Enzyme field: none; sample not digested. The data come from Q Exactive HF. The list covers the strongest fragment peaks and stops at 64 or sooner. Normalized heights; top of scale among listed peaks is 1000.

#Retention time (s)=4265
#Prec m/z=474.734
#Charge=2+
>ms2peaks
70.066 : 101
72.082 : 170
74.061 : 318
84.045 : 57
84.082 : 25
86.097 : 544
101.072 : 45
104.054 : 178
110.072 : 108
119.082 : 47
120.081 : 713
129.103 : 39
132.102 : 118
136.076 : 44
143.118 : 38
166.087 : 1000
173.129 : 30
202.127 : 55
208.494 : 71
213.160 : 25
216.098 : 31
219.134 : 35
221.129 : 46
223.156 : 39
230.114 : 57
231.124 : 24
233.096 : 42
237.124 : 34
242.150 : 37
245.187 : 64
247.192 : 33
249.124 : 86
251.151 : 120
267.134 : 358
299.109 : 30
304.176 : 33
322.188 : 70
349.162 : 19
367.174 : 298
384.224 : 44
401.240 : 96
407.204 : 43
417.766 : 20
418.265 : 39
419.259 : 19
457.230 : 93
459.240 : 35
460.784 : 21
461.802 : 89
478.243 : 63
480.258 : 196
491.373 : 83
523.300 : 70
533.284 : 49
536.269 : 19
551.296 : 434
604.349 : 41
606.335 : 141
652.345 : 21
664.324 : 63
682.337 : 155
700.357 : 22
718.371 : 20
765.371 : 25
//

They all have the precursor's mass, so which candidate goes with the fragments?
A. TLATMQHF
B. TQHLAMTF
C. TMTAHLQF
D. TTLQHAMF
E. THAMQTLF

TQHLAMTF (B). The matched b and y ions number 1 for A, 7 for B, 2 for C, 2 for D and 1 for E.

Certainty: 0.99
What each peak is: 74.061 = a1, 84.045 = immonium Q-NH3, 86.097 = immonium L/I, 101.072 = immonium Q, 104.054 = immonium M, 110.072 = immonium H, 120.081 = immonium F, 166.087 = y1, 223.156 = internal HL-CO, 230.114 = b2, 233.096 = internal MT, 249.124 = y2-H2O, 251.151 = internal HL, 267.134 = y2, 322.188 = internal HLA, 349.162 = b3-H2O, 367.174 = b3, 480.258 = b4, 523.300 = a5, 533.284 = b5-H2O, 551.296 = b5, 664.324 = b6-H2O, 682.337 = b6, 765.371 = b7-H2O